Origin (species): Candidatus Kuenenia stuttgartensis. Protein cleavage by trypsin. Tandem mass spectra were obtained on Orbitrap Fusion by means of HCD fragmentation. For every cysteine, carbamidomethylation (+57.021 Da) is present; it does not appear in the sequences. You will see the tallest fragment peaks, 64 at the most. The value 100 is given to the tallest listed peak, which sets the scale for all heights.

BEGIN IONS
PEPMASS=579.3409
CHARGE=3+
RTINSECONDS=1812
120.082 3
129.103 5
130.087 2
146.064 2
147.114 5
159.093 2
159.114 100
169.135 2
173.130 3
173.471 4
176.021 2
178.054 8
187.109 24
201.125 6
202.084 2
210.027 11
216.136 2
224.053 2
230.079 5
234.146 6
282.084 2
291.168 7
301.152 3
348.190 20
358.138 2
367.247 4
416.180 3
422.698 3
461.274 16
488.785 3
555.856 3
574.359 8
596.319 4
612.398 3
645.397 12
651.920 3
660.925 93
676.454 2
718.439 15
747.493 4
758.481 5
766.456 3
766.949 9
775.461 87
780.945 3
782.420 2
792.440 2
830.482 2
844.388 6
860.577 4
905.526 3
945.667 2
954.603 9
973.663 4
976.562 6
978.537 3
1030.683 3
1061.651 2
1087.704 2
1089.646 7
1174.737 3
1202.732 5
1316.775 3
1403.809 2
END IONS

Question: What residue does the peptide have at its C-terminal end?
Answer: Residue: lysine (K).

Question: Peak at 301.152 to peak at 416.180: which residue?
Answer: The peaks are 115.028 apart, matching aspartate (D) with residue mass 115.027.

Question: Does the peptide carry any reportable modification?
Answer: No, there is none to report.

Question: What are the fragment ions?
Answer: 147.114 y1 | 234.146 y2 | 291.168 y3 | 348.190 y4 | 461.274 y5 | 574.359 y6 | 645.397 y7 | 758.481 y8 | 954.603 y10 | 555.856 y11^2+ | 612.398 y12^2+ | 660.925 y13^2+ | 718.439 y14^2+ | 775.461 y15^2+ | 187.109 b2 | 301.152 b3 | 416.180 b4 | 782.420 b7 | 978.537 b9 | 129.103 y1-H2O | 130.087 y1-NH3 | 216.136 y2-H2O | 651.920 y13-H2O^2+ | 766.456 y15-H2O^2+ | 766.949 y15-NH3^2+ | 159.114 a2 | 202.084 int. GGS | 230.079 int. ND | 367.247 int. PIR | 676.454 int. PIRPVI

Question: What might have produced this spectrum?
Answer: SVNDPIRPVIAILGGSK (confidence 99%)

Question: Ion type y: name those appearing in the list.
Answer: y1, y2, y3, y4, y5, y6, y7, y8, y10, y11, y12, y13, y14 and y15.

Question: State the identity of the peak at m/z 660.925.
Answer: mz=660.925; ion=y13^2+; description=the last 13 residues (PIRPVIAILGGSK), charge 2+

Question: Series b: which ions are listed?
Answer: b2, b3, b4, b7 and b9.

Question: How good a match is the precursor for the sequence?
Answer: The theoretical value, m/z 579.3403, yields a relative error of +1.0 ppm.